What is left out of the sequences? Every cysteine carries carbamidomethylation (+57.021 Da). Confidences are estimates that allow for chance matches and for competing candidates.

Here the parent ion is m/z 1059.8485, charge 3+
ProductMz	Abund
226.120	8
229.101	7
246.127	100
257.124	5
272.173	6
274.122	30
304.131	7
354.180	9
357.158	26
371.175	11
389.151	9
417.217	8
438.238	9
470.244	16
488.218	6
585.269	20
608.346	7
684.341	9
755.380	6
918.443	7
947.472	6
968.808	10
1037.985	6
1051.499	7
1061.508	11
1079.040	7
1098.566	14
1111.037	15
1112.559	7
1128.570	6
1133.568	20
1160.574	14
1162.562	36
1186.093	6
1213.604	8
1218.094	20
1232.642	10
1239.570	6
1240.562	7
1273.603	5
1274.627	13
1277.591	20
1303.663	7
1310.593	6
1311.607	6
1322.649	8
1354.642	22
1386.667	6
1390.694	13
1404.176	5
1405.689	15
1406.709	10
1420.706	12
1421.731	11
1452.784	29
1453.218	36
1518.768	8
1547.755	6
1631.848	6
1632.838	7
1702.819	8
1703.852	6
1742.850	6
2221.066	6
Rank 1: CLPVCIDVGTDNMALLKDPFYM[Oxidation]GLYQK
P(correct): 0.90
Molecular formula: C141H221N33O42S4; Precursor error: +5.7 ppm; Intensity explained: 62%; Cleavages seen: 16 of 26; Organism: Mus musculus; Order not fixed by the main ion series: C1-L2, G9-A14, P19-F20, G23-L24, Y25-K27
Peak labels:
246.127 a2
1162.562 y9
274.122 b2
357.158 PVC internal
1354.642 y23^2+
1218.094 y21^2+
1277.591 y10
585.269 PVCID internal
470.244 b4
1111.037 y19^2+
1405.689 y11
1160.574 y20^2+
1098.566 y9-CH4SO
1274.627 y22^2+
371.175 b3
968.808 y25^3+
389.151 CID internal
438.238 y3
684.341 PVCIDV internal
1518.768 y12
1322.649 y23-CH4SO^2+
608.346 y5
1079.040 y19-CH4SO^2+
1632.838 y13 isotope
918.443 y7
1128.570 y20-CH4SO^2+
1631.848 y13
2221.066 y19
488.218 VCID internal
1186.093 y21-CH4SO^2+
755.380 y6
1404.176 y24^2+

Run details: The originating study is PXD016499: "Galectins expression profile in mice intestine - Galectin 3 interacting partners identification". The material is from Mus musculus. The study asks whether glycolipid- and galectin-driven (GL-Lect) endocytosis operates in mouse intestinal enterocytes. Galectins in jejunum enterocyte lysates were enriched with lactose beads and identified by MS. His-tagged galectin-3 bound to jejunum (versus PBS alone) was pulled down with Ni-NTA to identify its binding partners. Conditions of this sample: strain: C57BL/6; material: jejunum enterocytes. The proteins had been digested by trypsin. Note that fragmentation was by HCD.